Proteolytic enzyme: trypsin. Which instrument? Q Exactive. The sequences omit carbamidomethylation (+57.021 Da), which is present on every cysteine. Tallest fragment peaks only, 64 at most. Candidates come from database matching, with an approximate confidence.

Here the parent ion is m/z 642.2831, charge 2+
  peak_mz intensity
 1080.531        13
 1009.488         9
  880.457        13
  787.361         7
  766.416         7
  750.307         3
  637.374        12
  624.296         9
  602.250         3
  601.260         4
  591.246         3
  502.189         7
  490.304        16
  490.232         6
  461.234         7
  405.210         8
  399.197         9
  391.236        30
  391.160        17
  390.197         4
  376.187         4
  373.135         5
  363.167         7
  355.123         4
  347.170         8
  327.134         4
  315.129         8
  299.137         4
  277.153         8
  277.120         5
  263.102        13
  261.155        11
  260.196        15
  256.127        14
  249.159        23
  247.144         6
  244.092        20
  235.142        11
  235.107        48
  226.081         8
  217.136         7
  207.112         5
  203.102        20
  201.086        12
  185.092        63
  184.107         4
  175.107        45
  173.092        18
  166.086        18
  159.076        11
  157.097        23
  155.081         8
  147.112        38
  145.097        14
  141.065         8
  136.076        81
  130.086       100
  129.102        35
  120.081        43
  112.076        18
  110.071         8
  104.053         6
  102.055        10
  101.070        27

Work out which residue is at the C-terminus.
K, that is, lysine.

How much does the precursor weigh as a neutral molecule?
Computed: 1282.552 Da. Method: (m/z − 1.00728) × 2.

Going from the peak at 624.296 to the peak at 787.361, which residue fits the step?
Measured gap 163.065 versus residue mass 163.063: a match to tyrosine (Y).

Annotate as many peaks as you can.
imm E at 102.055 | imm F at 120.081 | y1-H2O at 129.102 | y1-NH3 at 130.086 | imm Y at 136.076 | y1 at 147.112 | internal EGG-H2O at 226.081 | a2 at 235.107 | internal EGG at 244.092 | y3 at 261.155 | b2 at 263.102 | internal AEGG at 315.129 | y4 at 390.197 | y5 at 461.234 | y6 at 624.296 | y7 at 787.361

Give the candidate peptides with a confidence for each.
1) DFAYYYAEGGK | high, 99%
Likely co-fragmented peptide: TTAENEFVMLK, 2+, precursor 641.82. Ions: b2 at 203.102 | y2 at 260.196 | y3 at 391.236 | y4 at 490.304 | y5 at 637.374 | y6 at 766.416 | y7 at 880.457 | y9 at 1080.531